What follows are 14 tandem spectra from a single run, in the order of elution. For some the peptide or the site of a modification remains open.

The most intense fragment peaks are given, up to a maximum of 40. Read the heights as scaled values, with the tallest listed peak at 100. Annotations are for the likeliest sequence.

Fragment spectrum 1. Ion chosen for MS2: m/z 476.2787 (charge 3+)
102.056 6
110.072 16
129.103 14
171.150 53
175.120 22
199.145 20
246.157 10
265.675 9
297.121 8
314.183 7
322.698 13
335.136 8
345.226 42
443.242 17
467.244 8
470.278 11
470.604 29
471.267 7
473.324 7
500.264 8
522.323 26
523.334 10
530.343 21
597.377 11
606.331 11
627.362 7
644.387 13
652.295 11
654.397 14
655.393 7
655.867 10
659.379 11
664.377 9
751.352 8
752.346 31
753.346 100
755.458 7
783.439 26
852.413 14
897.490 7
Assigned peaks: a2 171.150, y3 345.226, precursor-17^3 470.604, b7 783.439, y1 175.120, y5 530.343, b2 199.145, b6 654.397, y6^2 322.698, y6 644.387, y11-17^2 606.331, precursor-18^3 470.278, b5 597.377, y12-17^2 655.867, y2 246.157, y5^2 265.675, y12^2 664.377, b8 897.490, y6-17^2 314.183, y4 473.324, y6-17 627.362, immonium E 102.056
ID: VVRLEGENGKVAR (99%)
Modifications: none
Molecular formula: C60H107N21O19
Precursor mass error: +6.3 ppm
Measured neutral mass: 1425.814 Da
Order not shown by the fragments: R3-E5

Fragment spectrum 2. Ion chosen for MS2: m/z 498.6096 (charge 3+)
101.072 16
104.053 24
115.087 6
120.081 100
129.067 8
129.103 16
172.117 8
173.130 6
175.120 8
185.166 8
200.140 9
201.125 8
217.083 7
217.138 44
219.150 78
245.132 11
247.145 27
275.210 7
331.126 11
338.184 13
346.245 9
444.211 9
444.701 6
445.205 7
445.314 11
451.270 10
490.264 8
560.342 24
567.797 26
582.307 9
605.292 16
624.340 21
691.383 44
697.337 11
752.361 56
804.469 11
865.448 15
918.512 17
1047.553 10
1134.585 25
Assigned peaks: immonium F 120.081, a2 219.150, y6 691.383, int. IM-28 217.138, b2 247.145, y10^2 567.797, y10 1134.585, y5 560.342, immonium M 104.053, y11^2 624.340, y8 918.512, y1-18 129.103, int. SEN 331.126, y7 804.469, y4 445.314, int. IM 245.132, y9 1047.553, int. AK 200.140, int. ISEN 444.211, y3 346.245, int. IS 201.125, int. SE 217.083, y2 275.210, int. IS-28 173.130
ID: FVISENIMDVAKK (50%); FVISENLMDVAKK (50%)
I/L variants: identical fragment masses.
Measured neutral mass: 1492.807 Da

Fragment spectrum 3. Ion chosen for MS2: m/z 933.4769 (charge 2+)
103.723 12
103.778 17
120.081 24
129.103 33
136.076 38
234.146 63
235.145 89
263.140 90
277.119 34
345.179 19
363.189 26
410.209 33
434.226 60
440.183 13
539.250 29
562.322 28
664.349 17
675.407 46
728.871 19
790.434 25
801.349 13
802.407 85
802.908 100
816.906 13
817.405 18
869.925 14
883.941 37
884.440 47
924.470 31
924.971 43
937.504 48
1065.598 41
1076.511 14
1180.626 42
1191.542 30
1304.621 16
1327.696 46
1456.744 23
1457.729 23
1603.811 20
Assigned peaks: y13^2+i 802.908, b2 263.140, a2 235.145, y13^2 802.407, y2 234.146, y4 434.226, y8 937.504, y14^2+i 884.440, y6 675.407, y11 1327.696, precursor-18^2+i 924.971, y10 1180.626, y9 1065.598, immonium Y 136.076, y14^2 883.941, int. FE 277.119, b3 410.209, y1-18 129.103, precursor-18^2 924.470, b9 1191.542, b4 539.250, y5 562.322, y3 363.189, y7 790.434, immonium F 120.081, y12 1456.744, y13 1603.811, y3-18 345.179, y12^2 728.871, b13^2+i 817.405, y11^2 664.349, b10 1304.621, b8 1076.511, b6 801.349, b13^2 816.906, int. YFE 440.183
ID: VYFEFDKFDLKAESK (99%)
Modifications: none
Molecular formula: C89H128N18O26
Precursor mass error: +7.8 ppm
Measured neutral mass: 1864.939 Da
Order not shown by the fragments: S14-K15

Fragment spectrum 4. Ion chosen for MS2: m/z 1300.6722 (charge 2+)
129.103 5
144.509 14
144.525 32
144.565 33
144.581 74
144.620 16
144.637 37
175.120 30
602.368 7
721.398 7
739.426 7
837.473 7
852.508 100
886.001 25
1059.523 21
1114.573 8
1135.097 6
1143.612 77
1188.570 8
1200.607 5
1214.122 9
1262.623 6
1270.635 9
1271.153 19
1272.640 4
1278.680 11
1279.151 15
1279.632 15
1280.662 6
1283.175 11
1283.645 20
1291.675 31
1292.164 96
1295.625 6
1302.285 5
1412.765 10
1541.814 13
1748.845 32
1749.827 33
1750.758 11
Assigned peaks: y8 852.508, precursor-17^2 1292.164, y20^2 1143.612, b15 1748.845, precursor-18^2 1291.675, y1 175.120, b9 1059.523, y14 1541.814, y13 1412.765, b10 1188.570, y7 739.426, y6 602.368, y20-17^2 1135.097
ID: AQDNFVLRDEVQAFDLHGTAVVR (90%)
Modifications: none
Molecular formula: C114H178N34O36
Precursor mass error: +6.0 ppm
Measured neutral mass: 2599.330 Da
Order not shown by the fragments: A1-D3, N4-D9, V11-D15, G18-V22

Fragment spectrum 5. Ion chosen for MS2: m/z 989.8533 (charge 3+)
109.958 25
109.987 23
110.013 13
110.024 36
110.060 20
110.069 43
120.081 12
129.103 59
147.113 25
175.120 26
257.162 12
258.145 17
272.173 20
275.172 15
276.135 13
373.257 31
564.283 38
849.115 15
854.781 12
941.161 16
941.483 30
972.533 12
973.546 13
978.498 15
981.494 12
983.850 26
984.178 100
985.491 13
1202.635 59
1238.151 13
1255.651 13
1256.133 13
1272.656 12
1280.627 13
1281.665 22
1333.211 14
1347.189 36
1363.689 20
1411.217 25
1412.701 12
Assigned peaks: precursor-17^3 984.178, b21^2 1202.635, y1-18 129.103, y5 564.283, b24^2 1347.189, precursor-18^3 983.850, y1 147.113, b25^2 1411.217, b23^2 1281.665, y24^2 1363.689, y2-17 258.145, y2 275.172, b22^2 1238.151, y22^2 1255.651, y2-18 257.162, b23-18^2 1272.656
ID: KLTDEITALRTQYRTEAANLDASMQK (90%)
Modifications: none
Molecular formula: C125H211N37O44S
Precursor mass error: +8.4 ppm
Measured neutral mass: 2966.538 Da
Order not shown by the fragments: K1-L2, T3-D4, E5-D21

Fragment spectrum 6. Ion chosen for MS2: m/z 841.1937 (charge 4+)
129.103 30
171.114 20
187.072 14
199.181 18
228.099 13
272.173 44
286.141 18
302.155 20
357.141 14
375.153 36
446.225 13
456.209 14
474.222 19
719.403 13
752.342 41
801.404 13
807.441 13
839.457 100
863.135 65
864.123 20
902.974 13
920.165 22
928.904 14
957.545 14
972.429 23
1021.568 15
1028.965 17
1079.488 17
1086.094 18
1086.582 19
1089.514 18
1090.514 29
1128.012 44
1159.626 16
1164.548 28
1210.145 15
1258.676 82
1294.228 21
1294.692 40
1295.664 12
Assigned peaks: y23^3 839.457, y23^2 1258.676, y24^3 863.135, b4 375.153, y1-18 129.103, int. GI 171.114, int. MGI 302.155, b5 474.222, y20^2 1086.094, int. GEV 286.141, y21^2 1159.626, y19^2 1021.568, y22^2 1210.145, int. GE 187.072, b4-18 357.141, b5-18 456.209, a5 446.225, y14^2 719.403, b3-18 228.099
ID: STGEVMGIAPTFEEAYLKGQLAGGQRLPQQGK (90%)
Modifications: none
Molecular formula: C147H237N41O47S
Precursor mass error: +9.5 ppm
Measured neutral mass: 3360.746 Da
Order not shown by the fragments: S1-E4, M6-I8, E14-K18, G19-K32

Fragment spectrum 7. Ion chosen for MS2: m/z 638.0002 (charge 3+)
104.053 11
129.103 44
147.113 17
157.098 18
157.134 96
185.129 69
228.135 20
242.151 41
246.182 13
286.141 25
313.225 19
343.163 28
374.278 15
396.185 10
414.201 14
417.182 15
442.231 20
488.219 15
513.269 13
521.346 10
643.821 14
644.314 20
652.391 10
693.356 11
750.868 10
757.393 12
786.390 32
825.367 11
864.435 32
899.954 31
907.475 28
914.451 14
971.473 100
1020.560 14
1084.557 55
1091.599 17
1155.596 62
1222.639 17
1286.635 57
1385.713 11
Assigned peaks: y8 971.473, a2 157.134, b2 185.129, y10 1155.596, y11 1286.635, y9 1084.557, y1-18 129.103, b3 242.151, y16^2 864.435, y14^2 786.390, y17^2 899.954, int. GVAD 343.163, y8-64 907.475, int. VAD 286.141, int. AGV 228.135, int. GV 157.098, y1 147.113, y10-64 1091.599, y11-64 1222.639, int. ADVM 417.182, y3 374.278, y7 914.451, y9-64 1020.560, y11^2 643.821, y2 246.182, b8 757.393, immonium M 104.053, y12^2 693.356, y12 1385.713, y13^2 750.868, y4 521.346, y5 652.391
ID: IAGVADVMALGM(ox)DMFKVK (90%); IAGVADVMALGMDM(ox)FKVK (10%)
Too few site-determining ions to place the modification firmly.
Modifications: oxidation on M12
Molecular formula: C84H142N20O24S3
Precursor mass error: +6.3 ppm
Measured neutral mass: 1910.979 Da
Order not shown by the fragments: M12-D13

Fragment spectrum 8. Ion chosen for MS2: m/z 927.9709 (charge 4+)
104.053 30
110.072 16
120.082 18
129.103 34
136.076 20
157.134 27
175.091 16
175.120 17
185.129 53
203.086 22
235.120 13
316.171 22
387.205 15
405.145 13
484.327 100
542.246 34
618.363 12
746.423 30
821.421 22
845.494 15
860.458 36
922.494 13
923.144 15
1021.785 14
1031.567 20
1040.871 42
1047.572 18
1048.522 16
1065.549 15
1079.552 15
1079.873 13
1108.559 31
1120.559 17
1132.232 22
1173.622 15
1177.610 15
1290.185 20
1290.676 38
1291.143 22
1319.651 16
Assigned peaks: y4 484.327, b2 185.129, y27^3 1040.871, y22^2+i 1290.676, y22^3 860.458, int. PESLD 542.246, y6 746.423, immonium M 104.053, a2 157.134, int. AM 203.086, b3 316.171, immonium Y 136.076, y8 1031.567, y22^2 1290.185, immonium F 120.082, y1 175.120, int. AM-28 175.091, immonium H 110.072, y7 845.494, b4 387.205, int. PH 235.120, int. MASD 405.145
ID: IAMASDPESLDPHM(ox)QLSGPILAYSHWVFDPLVR (90%)
Modifications: oxidation on M14
Molecular formula: C168H254N42O49S2
Precursor mass error: +11.5 ppm
Measured neutral mass: 3707.854 Da
Order not shown by the fragments: I1-A2, S5-D6, P7-D11, P12-H25, F28-D29, P30-V32

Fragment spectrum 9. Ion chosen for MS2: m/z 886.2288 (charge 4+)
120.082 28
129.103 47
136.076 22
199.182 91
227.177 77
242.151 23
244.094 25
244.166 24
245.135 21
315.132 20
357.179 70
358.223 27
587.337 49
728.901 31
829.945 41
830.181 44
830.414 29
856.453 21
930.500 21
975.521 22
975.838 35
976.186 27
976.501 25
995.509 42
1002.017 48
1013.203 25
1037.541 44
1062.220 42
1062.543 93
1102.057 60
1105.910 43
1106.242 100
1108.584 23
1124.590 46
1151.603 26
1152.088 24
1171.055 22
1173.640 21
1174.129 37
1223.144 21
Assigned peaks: y31^3+i 1106.242, a2 199.182, b2 227.177, y5 587.337, y31^3 1105.910, y30^3 1062.220, immonium F 120.082, y6^2 358.223, int. DGA 244.094, y29^3 1013.203, y22^2 1108.584, b8 975.521, y25^3 856.453
ID: IIMFIDELHTIVGAGKTDGAMDASNLLKPMLAR (60%); anything else (40%)
Measured neutral mass: 3540.886 Da

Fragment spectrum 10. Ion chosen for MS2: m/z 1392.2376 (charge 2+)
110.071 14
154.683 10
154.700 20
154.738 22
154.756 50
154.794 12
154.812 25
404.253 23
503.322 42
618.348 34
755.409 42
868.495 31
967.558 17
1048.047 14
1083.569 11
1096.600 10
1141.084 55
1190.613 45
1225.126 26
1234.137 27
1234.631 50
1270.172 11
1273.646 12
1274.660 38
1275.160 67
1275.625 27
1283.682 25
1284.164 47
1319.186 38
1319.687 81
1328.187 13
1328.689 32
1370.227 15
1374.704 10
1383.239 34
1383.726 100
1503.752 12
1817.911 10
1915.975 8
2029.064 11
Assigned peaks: precursor-17^2 1383.726, b24^2+i 1319.687, b23-17^2 1275.160, b20^2 1141.084, y22^2 1234.631, b21^2 1190.613, y7 755.409, y5 503.322, b23-18^2 1274.660, b24^2 1319.186, y6 618.348, precursor-18^2 1383.239, y8 868.495, b22^2 1234.137, b22-18^2 1225.126, b23^2 1283.682, y4 404.253, y9 967.558, immonium H 110.071, y19^2 1048.047, b11 1273.646, b13 1503.752, b19^2 1083.569, b18 2029.064, b12 1374.704, y10 1096.600, b17 1915.975
ID: TLTLMEGIREETEALEVLHDVSVAK (99%)
Modifications: none
Molecular formula: C120H203N31O42S
Precursor mass error: +6.6 ppm
Measured neutral mass: 2782.461 Da
Order not shown by the fragments: T1-T3, L4-E6, G7-E11, A14-L15

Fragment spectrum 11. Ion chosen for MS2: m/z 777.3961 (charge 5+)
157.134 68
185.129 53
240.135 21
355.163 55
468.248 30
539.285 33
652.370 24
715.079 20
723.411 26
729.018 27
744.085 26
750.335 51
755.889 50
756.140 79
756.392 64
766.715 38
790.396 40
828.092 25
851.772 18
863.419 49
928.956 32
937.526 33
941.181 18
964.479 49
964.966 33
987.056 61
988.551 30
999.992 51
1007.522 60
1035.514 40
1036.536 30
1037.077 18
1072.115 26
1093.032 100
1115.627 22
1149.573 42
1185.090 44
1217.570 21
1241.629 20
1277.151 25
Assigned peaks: y20^2 1093.032, a2 157.134, y29^3 1007.522, int. PGAE 355.163, b2 185.129, b7 750.335, y18^2 999.992, y17^2 964.479, b8 863.419, y22^2 1185.090, y21^2 1149.573, y22^3 790.396, y19^2 1035.514, y21^3 766.715, int. PGAEIA 539.285, y16^2 928.956, int. PGAEI 468.248, y20^3 729.018, y23^3 828.092, y24^2 1277.151, b12 1217.570, y23^2 1241.629, y24^3 851.772
ID: AIEESGYIPGAEIALAIDAAASEFYRDGKYHLAGEGK (90%)
Modifications: none
Molecular formula: C174H264N44O57
Precursor mass error: +8.5 ppm
Measured neutral mass: 3881.944 Da
Order not shown by the fragments: A1-I2, E3-Y7, P9-E12, S22-K37

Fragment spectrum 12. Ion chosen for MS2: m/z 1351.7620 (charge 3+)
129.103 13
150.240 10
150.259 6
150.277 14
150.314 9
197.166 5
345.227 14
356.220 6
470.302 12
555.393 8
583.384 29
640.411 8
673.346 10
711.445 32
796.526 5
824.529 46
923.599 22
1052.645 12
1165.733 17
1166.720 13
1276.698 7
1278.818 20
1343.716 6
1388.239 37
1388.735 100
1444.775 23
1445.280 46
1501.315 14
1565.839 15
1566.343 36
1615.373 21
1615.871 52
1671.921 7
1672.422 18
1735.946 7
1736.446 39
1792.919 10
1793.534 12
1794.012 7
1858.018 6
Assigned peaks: y25^2+i 1388.735, y29^2+i 1615.871, y26^2+i 1445.280, b8 824.529, y25^2 1388.239, y28^2+i 1566.343, b7 711.445, b5 583.384, y26^2 1444.775, b9 923.599, y29^2 1615.373, b12 1278.818, y30^2+i 1672.422, b11 1165.733, y28^2 1565.839, y3 345.227, y27^2 1501.315, b4 470.302, b10 1052.645, y12^2 673.346, a5 555.393, b6 640.411, y30^2 1671.921, y32^2 1735.946, int. LEI 356.220
ID: KVLEIGAIVEILPNLEALVHISQLDTNRVEQASDVAR (90%)
Modifications: none
Molecular formula: C178H302N50O57
Precursor mass error: +9.2 ppm
Measured neutral mass: 4052.264 Da
Order not shown by the fragments: K1-E4, P13-D25, T26-D34, V35-R37

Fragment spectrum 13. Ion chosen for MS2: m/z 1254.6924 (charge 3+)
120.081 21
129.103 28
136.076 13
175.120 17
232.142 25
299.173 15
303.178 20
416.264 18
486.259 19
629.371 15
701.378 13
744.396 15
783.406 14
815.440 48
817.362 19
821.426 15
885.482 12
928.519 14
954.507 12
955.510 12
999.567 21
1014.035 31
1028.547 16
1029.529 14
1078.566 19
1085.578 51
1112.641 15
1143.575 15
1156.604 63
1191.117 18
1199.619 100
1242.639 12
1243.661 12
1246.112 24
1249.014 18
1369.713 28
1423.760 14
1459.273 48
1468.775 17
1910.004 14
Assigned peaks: y8 815.440, y10 999.567, precursor-17^3 1249.014, y1 175.120, y11 1112.641, y9 928.519, y27-18^2 1423.760
ID: KLDAQSAAIDKVVNVINDIADQTNLLALNAAIEAAR (60%); anything else (40%)
Measured neutral mass: 3761.055 Da

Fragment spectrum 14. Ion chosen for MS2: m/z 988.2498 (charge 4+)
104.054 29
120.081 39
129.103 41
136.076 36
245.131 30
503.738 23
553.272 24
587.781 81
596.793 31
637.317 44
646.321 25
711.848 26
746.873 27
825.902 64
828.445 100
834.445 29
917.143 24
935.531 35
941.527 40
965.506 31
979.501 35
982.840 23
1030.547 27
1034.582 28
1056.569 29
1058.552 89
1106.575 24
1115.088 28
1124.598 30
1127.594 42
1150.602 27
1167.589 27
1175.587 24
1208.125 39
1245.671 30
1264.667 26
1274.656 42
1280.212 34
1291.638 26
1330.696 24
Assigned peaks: y7 828.445, y19^2 1058.552, b11-18^2 587.781, b15^2 825.902, b12-18^2 637.317, y10 1127.594, y11 1274.656, y1-18 129.103, y8 941.527, y22^2 1208.125, immonium F 120.081, b11^2 596.793, b2 245.131, y9 1056.569, immonium M 104.054, y20^2 1115.088, y21^2 1150.602, y23^2 1264.667, b13^2 711.848, b12 1291.638, b12^2 646.321, y20-17^2 1106.575, b10^2 553.272, b9^2 503.738
ID: PFVPHSPEDVSVMLDAIGVNTIEDLFADIPAEMRPK (90%)
Modifications: none
Molecular formula: C177H277N43O55S2
Precursor mass error: +1.5 ppm
Measured neutral mass: 3948.970 Da
Order not shown by the fragments: P1-F2, V3-D9, G18-L25, P30-K36

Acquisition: Species listed for the study: Nitratidesulfovibrio vulgaris str. Hildenborough and Methanococcus maripaludis S2. Stationary-phase cells pelleted, washed, sonicated in Tris; 100 µg protein reduced, alkylated and trypsin-digested by protein aggregation capture; peptides analysed by EASY nanoLC1000 with Orbitrap Exploris 480 MS/MS, label-free. Recorded for this sample: material: whole cells; medium: CCMA medium, anaerobic, 37 °C; time: stationary phase. Digestion protease: trypsin. Measured on Orbitrap Exploris 480 (HCD).